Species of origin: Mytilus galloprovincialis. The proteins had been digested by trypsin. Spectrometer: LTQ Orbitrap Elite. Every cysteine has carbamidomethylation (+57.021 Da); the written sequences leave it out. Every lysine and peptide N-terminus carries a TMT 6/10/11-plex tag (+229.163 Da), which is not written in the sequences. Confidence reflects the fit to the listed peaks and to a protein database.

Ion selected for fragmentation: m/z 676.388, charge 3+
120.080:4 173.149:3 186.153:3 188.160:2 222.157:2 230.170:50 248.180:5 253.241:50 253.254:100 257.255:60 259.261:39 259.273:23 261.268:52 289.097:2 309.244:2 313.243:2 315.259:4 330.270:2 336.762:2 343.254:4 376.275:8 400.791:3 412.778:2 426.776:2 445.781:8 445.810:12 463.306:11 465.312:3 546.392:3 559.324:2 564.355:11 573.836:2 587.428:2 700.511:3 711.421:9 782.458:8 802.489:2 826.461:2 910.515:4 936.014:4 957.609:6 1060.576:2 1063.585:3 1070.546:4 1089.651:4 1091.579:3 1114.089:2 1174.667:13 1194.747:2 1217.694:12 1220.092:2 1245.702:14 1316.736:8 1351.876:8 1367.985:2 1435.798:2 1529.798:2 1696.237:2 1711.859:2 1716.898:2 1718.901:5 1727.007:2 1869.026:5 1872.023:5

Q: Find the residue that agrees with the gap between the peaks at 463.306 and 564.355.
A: The distance between the peaks is 101.049, which fits the residue mass of threonine (T), 101.048.

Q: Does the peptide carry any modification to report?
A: No modifications to list.

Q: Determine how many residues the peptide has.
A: Number of residues: 12.

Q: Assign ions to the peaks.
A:
ion	m/z
y1 +K	376.275
y2 +S	463.306
y3 +T	564.355
y4 +F	711.421
y5 +A	782.458
y7 +GA	910.515
y8 +C	1070.546
b1 +L	343.254
b2 +K	700.511
b4 +QE	957.609
b5++ +C	559.324
b6 +G	1174.667
b7 +A	1245.702
b8 +A	1316.736
a1	315.259
immonium F	120.080
intact tag	230.170

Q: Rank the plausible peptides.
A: LKQECGAAFTSK 99%

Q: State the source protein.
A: Cullin 4 (MGAL_10B003390, A0A8B6EKH9), residues 561 to 572.

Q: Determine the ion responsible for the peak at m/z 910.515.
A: Ion: y7. m/z: 910.515. Corresponds to the last 7 residues (GAAFTSK), charge 1+.